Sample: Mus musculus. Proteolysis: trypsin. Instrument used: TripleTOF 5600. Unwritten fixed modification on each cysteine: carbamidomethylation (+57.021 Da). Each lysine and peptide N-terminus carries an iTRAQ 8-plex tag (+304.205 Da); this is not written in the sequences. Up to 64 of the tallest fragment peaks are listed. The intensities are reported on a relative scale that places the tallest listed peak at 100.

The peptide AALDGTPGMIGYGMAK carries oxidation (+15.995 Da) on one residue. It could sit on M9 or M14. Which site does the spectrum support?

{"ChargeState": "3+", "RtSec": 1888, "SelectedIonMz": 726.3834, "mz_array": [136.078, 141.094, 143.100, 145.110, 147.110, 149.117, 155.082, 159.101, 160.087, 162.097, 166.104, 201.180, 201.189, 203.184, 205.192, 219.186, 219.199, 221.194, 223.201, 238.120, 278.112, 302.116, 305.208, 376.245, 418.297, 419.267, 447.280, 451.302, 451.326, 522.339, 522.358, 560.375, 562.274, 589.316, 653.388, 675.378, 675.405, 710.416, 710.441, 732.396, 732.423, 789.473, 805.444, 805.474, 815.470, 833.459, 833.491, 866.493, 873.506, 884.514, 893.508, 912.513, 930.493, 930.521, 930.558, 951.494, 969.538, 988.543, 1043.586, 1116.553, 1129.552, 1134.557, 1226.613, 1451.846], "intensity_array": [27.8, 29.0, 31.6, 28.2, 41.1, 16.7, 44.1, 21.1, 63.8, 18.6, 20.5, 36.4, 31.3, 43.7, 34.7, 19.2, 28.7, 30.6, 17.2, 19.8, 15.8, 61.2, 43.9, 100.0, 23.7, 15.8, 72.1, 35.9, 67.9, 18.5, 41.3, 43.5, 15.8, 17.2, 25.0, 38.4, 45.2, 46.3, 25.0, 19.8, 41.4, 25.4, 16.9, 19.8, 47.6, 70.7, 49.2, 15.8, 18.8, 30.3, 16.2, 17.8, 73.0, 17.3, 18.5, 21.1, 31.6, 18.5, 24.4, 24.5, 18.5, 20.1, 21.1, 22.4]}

A modification at M9 accounts for y3 at 653.388, y4 at 710.416 and y6 at 930.493, whereas one at M14 does not. M9 is the site: AALDGTPGM(+15.99)IGYGMAK.

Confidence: very high
Matched peaks: immonium Y (136.078); internal PG (155.082); internal GYG (278.112); internal PGM(+15.99) (302.116); b1 (376.245); b2 (447.280); y1 (451.326); y2 (522.358); b3 (560.375); y3 (653.388); b4 (675.405); y4 (710.416); b5 (732.423); a6 (805.474); b6-H2O (815.470); b6 (833.459); b7-H2O (912.513); y6 (930.493); b7 (930.521); b8-H2O (969.538); y7 (1043.586); b9-H2O (1116.553); b9 (1134.557)